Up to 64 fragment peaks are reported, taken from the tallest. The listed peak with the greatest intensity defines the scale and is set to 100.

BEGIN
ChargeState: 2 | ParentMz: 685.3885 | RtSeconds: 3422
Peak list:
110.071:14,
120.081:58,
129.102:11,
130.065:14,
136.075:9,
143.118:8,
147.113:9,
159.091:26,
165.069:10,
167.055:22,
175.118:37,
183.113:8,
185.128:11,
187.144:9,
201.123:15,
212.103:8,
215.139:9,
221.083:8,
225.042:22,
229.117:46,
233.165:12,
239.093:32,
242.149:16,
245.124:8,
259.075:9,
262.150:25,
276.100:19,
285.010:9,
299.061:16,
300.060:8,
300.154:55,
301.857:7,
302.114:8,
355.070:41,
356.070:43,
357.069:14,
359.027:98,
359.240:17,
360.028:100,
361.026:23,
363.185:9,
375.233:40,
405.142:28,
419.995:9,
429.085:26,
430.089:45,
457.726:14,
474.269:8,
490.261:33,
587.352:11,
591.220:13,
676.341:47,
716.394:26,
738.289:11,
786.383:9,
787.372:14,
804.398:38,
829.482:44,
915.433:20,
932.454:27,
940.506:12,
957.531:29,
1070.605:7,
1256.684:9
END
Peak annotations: 175.118 -> y1+ | 201.123 -> a2+ | 229.117 -> b2+ | 300.154 -> b3+ | 359.240 -> y3+ | 474.269 -> y4+ | 587.352 -> y5+ | 716.394 -> y6+ | 829.482 -> y7+ | 940.506 -> y8-NH3+ | 957.531 -> y8+ | 1070.605 -> y9+ | 1256.684 -> y11+
Sequences that fit:
1. IDALQIELDIAR, probability 0.99
Chemical formula: C60H104N16O20
Calculated mass: 1368.7613 Da
Share of listed intensity explained: 22%
Neutral mass: 1368.762 Da
Residues whose order the peaks leave open: I10-A11

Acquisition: The digesting enzyme was trypsin. Instrument: Q Exactive (fragmentation by HCD).